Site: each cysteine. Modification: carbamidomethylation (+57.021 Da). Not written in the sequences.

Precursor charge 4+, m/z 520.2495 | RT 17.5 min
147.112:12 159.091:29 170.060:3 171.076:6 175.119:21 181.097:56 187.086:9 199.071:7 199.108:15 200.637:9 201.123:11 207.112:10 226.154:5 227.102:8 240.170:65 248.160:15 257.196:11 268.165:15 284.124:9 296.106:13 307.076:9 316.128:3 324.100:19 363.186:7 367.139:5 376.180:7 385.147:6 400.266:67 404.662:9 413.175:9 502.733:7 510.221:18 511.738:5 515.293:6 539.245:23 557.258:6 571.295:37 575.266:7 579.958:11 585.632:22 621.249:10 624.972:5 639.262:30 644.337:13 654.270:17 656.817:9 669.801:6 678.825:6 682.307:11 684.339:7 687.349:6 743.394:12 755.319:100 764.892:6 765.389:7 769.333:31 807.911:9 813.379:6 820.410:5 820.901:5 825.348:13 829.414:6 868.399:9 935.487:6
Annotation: 175.119 [y1], 400.266 [y3], 200.637 [y3(2+)], 515.293 [y4], 644.337 [y5], 935.487 [y7], 743.394 [y12(2+)], 807.911 [y13(2+)], 571.295 [y14(3+)]
Candidate: [Carbamyl]-YCPEGVHKEYKEDPKR 99%
PTMs: carbamylation on the N-terminus; Molecular formula: C90H136N26O29S; Intensity explained: 19%; Bond coverage: 8 of 15; Protein: Serine/threonine-protein kinase VRK1 (VRK1, Q99986); Precursor neutral mass: 2076.969 Da

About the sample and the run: This one is from Homo sapiens. Sample conditions: strain: LoVo. Proteolysis: trypsin. Precursor fragmentation: HCD.